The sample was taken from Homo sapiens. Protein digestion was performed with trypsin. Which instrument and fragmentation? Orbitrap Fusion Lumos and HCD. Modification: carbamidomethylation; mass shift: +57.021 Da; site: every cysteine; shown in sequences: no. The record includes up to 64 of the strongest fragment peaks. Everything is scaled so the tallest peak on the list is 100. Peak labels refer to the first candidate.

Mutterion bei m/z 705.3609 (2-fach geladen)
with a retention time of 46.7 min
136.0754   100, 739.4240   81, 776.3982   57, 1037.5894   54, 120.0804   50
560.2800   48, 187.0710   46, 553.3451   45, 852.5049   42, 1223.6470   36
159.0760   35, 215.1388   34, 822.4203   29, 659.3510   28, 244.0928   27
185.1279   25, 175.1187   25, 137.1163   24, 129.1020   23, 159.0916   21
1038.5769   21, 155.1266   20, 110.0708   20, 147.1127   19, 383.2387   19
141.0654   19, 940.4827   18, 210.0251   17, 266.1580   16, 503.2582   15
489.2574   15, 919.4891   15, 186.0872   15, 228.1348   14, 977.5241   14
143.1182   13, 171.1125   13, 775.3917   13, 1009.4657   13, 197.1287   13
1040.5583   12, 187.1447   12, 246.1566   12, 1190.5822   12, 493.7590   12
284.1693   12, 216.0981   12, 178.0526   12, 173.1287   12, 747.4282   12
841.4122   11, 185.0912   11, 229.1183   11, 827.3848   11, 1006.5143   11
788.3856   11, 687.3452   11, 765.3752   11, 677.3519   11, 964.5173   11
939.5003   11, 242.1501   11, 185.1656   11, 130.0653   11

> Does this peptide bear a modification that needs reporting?
Yes, it carries a heavy SILAC label on K13.

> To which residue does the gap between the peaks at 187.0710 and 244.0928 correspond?
A gap of 57.0218 fits glycine (G), residue mass 57.0215.

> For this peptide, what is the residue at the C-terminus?
Residue: lysine (K).

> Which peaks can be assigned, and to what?
m/z 739.4240: y6+
m/z 1037.5894: y9+
m/z 187.0710: b2+
m/z 553.3451: y5+
m/z 852.5049: y7+
m/z 1223.6470: y11+
m/z 159.0760: a2+
m/z 244.0928: b3+
m/z 137.1163: y1-H2O+
m/z 159.0916: W immonium
m/z 155.1266: y1+
m/z 383.2387: y3+
m/z 266.1580: y2-H2O+
m/z 1009.4657: b10-H2O+
m/z 284.1693: y2+
m/z 216.0981: a3+

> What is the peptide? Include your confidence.
1. GEGEGQIWGLVEK[Label:13C(6)15N(2)], 0.99